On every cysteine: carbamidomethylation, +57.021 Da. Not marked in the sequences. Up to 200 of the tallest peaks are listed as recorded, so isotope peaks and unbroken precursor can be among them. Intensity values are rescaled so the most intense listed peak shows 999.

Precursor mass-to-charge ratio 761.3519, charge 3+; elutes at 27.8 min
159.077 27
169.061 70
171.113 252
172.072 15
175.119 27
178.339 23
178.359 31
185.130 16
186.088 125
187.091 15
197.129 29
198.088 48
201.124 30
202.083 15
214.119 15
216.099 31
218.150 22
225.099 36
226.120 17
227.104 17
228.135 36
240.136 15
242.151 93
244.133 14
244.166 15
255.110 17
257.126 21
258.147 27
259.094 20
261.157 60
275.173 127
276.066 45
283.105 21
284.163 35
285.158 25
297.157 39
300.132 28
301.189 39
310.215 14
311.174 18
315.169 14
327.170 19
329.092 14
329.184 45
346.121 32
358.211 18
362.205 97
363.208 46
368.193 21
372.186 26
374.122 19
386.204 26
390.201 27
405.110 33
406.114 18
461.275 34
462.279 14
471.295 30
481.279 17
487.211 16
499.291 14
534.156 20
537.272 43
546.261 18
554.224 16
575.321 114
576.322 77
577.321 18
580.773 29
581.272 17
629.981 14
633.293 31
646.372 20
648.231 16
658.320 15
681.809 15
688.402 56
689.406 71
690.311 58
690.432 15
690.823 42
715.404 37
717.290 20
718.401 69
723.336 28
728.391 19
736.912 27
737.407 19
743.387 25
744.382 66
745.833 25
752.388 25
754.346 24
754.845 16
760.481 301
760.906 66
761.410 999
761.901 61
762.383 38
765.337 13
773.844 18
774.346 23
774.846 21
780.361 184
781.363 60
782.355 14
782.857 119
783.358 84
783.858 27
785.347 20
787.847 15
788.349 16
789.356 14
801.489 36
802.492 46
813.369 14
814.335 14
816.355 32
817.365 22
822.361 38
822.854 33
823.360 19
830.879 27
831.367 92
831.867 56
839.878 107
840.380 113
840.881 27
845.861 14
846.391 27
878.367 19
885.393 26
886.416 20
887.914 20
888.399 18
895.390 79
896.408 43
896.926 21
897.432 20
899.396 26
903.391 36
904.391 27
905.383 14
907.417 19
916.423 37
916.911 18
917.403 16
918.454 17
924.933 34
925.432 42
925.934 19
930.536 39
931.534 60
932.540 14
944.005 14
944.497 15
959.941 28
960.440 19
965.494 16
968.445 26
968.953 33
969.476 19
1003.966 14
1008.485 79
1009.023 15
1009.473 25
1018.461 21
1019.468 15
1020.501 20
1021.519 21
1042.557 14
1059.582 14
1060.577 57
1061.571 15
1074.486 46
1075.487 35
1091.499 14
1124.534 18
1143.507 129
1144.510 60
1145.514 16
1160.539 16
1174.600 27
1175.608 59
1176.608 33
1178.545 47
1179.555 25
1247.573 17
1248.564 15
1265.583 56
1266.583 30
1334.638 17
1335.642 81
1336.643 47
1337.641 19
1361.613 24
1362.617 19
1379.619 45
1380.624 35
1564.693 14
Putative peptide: no peptide assigned

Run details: This one is from Arabidopsis thaliana. Experimental condition: material: whole seedlings; time: 11 days old. Protease used: trypsin. MS2 spectra: HCD, acquired on Orbitrap Fusion Lumos.